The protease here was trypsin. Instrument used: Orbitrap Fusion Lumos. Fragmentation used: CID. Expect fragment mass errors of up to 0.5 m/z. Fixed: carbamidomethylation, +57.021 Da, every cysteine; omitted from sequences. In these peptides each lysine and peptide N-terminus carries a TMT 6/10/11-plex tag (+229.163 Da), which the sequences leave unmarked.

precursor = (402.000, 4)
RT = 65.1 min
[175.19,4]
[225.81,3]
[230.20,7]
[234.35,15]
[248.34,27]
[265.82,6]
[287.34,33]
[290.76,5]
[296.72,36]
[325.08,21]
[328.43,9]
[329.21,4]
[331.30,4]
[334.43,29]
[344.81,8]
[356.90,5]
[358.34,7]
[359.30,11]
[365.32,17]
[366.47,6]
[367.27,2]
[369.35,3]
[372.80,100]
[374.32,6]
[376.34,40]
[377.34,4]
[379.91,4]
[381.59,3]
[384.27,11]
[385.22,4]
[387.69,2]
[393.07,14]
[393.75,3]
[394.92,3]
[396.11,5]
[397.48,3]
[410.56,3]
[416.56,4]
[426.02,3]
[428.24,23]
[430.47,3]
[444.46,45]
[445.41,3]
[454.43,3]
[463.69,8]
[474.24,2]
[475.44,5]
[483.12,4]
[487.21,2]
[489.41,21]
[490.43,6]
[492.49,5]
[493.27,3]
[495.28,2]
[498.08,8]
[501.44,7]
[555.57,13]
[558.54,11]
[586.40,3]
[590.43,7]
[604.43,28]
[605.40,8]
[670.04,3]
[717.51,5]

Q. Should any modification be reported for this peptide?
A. No, none.

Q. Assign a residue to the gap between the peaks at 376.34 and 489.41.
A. Between the peaks lies a gap of 113.07, matching leucine or isoleucine (L/I), for which the residue mass is 113.08.

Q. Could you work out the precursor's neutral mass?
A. 1603.971 Da; that is (m/z − 1.00728) times 4.

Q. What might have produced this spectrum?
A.
1) YPIREDLLK [90%]

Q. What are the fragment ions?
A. 376.34 is y1; 489.41 is y2; 717.51 is y4; 558.54 is y7^2+; 372.80 is y7^3+; 393.07 is b1; 444.46 is b5^2+; 365.32 is a1; 359.30 is y4^2+ or y1-NH3; 377.34 is y1 iso1

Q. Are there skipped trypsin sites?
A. 1 missed: after R4.

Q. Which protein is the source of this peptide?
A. Deoxyribose-phosphate aldolase (DERA, Q9Y315), residues 77 to 85.

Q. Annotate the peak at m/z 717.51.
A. m/z 717.51 is assigned as y4, that is, the last 4 residues (DLLK), charge 1+.

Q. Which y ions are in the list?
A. y1, y2, y4 and y7.